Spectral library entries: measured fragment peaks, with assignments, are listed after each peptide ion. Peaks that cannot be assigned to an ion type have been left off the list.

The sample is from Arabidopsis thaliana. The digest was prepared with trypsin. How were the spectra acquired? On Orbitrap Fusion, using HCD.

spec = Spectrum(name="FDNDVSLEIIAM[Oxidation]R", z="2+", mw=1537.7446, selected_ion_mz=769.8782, peaks=[(120.080, 37.5, "imm(F)"), (175.118, 7.2, "y1"), (201.122, 3.9, "int SL"), (227.173, 2.6, "int II"), (230.076, 14.9, "int DN"), (235.107, 13.8, "a2"), (263.102, 21.5, "b2"), (329.145, 8.4, "int NDV"), (329.193, 9.0, "y3-CH4SO"), (330.165, 3.5, "int SLE"), (345.104, 17.8, "int DND"), (377.145, 9.1, "b3"), (393.191, 15.9, "y3"), (442.275, 6.6, "y4-CH4SO"), (444.173, 3.5, "int DNDV"), (474.157, 3.7, "b4-H2O"), (475.142, 4.9, "b4-NH3"), (492.171, 41.1, "b4"), (506.273, 13.4, "y4"), (555.360, 16.6, "y5-CH4SO"), (563.245, 8.2, "a5"), (591.241, 5.3, "b5"), (619.359, 17.9, "y5"), (684.403, 22.8, "y6-CH4SO"), (748.399, 27.8, "y6"), (797.485, 18.7, "y7-CH4SO"), (861.483, 18.2, "y7"), (884.518, 100.0, "y8-CH4SO"), (930.496, 3.5, "y8-H2O"), (948.513, 72.8, "y8"), (983.585, 17.9, "y9-CH4SO"), (1047.579, 15.7, "y9"), (1098.607, 8.7, "y10-CH4SO"), (1162.609, 7.8, "y10"), (1212.657, 4.8, "y11-CH4SO"), (1276.642, 4.6, "y11")])
Reliability: very strong